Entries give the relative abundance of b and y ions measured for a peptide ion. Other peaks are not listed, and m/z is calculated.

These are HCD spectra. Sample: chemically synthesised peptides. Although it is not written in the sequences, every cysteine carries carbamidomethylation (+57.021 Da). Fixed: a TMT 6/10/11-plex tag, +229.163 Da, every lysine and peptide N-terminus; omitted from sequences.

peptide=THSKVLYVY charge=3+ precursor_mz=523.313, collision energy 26
182.081 <11> = y1
281.150 <8> = y2
444.213 <1> = y3
456.787 <6> = b4++
468.277 <2> = b2
506.321 <17> = b5++
562.863 <58> = b6++
644.395 <100> = b7++
693.929 <36> = b8++

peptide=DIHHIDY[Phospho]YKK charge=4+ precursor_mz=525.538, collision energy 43
298.174 <6> = b3++
345.197 <100> = b1
366.703 <26> = b4++
367.270 <7> = y2++
376.276 <22> = y1
423.245 <2> = b5++
448.802 <7> = y3++
458.281 <60> = b2
480.759 <7> = b6++
502.270 <8> = y7+++
547.957 <1> = y8+++
570.317 <15> = y4++
595.340 <66> = b3
602.273 <1> = b7++
627.830 <25> = y5++
684.372 <18> = y6++
732.399 <3> = b4
752.902 <3> = y7++

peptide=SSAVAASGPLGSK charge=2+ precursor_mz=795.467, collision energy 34
317.202 <37> = b1
376.276 <46> = y1
404.234 <51> = b2
463.308 <29> = y2
475.271 <95> = b3
520.329 <62> = y3
574.340 <100> = b4
633.413 <8> = y4
645.377 <93> = b5
716.414 <52> = b6
730.466 <39> = y5
787.488 <53> = y6
803.446 <19> = b7
860.468 <29> = b8
874.520 <47> = y7
945.557 <24> = y8
957.520 <11> = b9
1016.594 <35> = y9
1070.604 <11> = b10
1115.662 <10> = y10
1186.699 <7> = y11
1214.658 <9> = b12
1273.731 <6> = y12

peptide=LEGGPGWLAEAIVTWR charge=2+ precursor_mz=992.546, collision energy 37
175.119 <42> = y1
343.254 <100> = b1
361.198 <16> = y2
462.246 <10> = y3
472.297 <77> = b2
529.318 <35> = b3
561.314 <11> = y4
586.340 <55> = b4
740.414 <37> = b6
745.436 <49> = y6
874.478 <15> = y7
926.493 <61> = b7
945.515 <30> = y8
1039.577 <35> = b8
1058.599 <31> = y9
1110.615 <19> = b9
1239.657 <29> = b10
1310.694 <30> = b11
1398.753 <41> = y12
1423.778 <18> = b12
1455.774 <23> = y13
1512.796 <58> = y14
1641.838 <43> = y15

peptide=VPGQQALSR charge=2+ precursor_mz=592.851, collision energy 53
175.119 <62> = y1
262.151 <18> = y2
329.239 <100> = b1
375.235 <9> = y3
426.291 <2> = b2
446.272 <13> = y4
483.313 <33> = b3
574.331 <5> = y5
611.371 <24> = b4
702.389 <2> = y6
739.430 <5> = b5
759.411 <8> = y7
810.467 <2> = b6
856.464 <18> = y8

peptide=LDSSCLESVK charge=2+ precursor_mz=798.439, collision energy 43
343.254 <40> = b1
376.276 <86> = y1
458.281 <100> = b2
475.344 <21> = y2
545.313 <21> = b3
562.376 <32> = y3
632.345 <19> = b4
691.419 <13> = y4
792.376 <33> = b5
804.503 <7> = y5
905.460 <11> = b6
964.534 <3> = y6
1034.503 <16> = b7
1051.566 <2> = y7
1121.535 <7> = b8
1138.598 <4> = y8
1253.625 <2> = y9

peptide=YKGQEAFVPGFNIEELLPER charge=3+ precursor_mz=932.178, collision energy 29
175.119 <4> = y1
375.749 <1> = b2++
393.234 <1> = b1
401.214 <11> = y3
468.289 <4> = b4++
514.298 <5> = y4
532.811 <19> = b5++
568.329 <45> = b6++
627.382 <7> = y5
641.863 <100> = b7++
691.398 <84> = b8++
707.372 <19> = y12++
739.924 <1> = b9++
750.491 <1> = b2
756.425 <7> = y6
756.906 <3> = y13++
768.435 <3> = b10++
841.969 <2> = b11++
885.468 <14> = y7
898.990 <4> = b12++
935.571 <1> = b4
955.532 <2> = b13++
998.552 <5> = y8
1020.054 <2> = b14++
1064.614 <3> = b5
1084.575 <3> = b15++
1112.595 <8> = y9
1135.651 <6> = b6
1141.117 <2> = b16++
1197.659 <2> = b17++
1259.663 <4> = y10
1282.720 <17> = b7
1316.684 <11> = y11
1381.788 <23> = b8
1413.737 <91> = y12
1512.806 <6> = y13
1659.874 <3> = y14
1730.911 <2> = y15

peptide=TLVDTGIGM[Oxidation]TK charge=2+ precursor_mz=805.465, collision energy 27
331.218 <30> = b1
376.276 <31> = y1
444.302 <39> = b2
477.323 <12> = y2
543.370 <47> = b3
624.359 <4> = y3
640.360 <1> = y10++
658.397 <100> = b4
681.380 <25> = y4
759.445 <21> = b5
794.464 <5> = y5
816.466 <12> = b6
851.486 <14> = y6
929.551 <19> = b7
952.534 <43> = y7
986.572 <5> = b8
1067.560 <18> = y8
1133.607 <2> = b9
1166.629 <10> = y9
1234.655 <2> = b10
1279.713 <7> = y10

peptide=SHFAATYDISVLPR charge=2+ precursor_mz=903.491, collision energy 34
175.119 <100> = y1
272.172 <24> = y2
317.202 <32> = b1
385.256 <11> = y3
454.261 <44> = b2
561.775 <36> = b8++
571.356 <16> = y5
601.330 <33> = b3
672.367 <21> = b4
684.440 <100> = y6
743.404 <20> = b5
745.394 <12> = y13++
799.467 <7> = y7
844.451 <9> = b6
962.531 <13> = y8
1063.578 <14> = y9
1122.542 <33> = b8
1134.615 <22> = y10
1205.652 <39> = y11
1352.721 <38> = y12
1489.780 <20> = y13

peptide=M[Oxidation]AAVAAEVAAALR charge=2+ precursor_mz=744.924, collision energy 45
175.119 <100> = y1
288.203 <11> = y2
359.240 <11> = y3
377.206 <14> = b1
430.277 <12> = y4
448.243 <7> = b2
501.314 <11> = y5
519.280 <10> = b3
600.383 <36> = y6
618.348 <12> = b4
689.385 <11> = b5
729.425 <5> = y7
760.422 <7> = b6
800.462 <9> = y8
871.500 <20> = y9
889.465 <11> = b7
970.568 <13> = y10
988.534 <1> = b8
1041.605 <17> = y11
1112.642 <27> = y12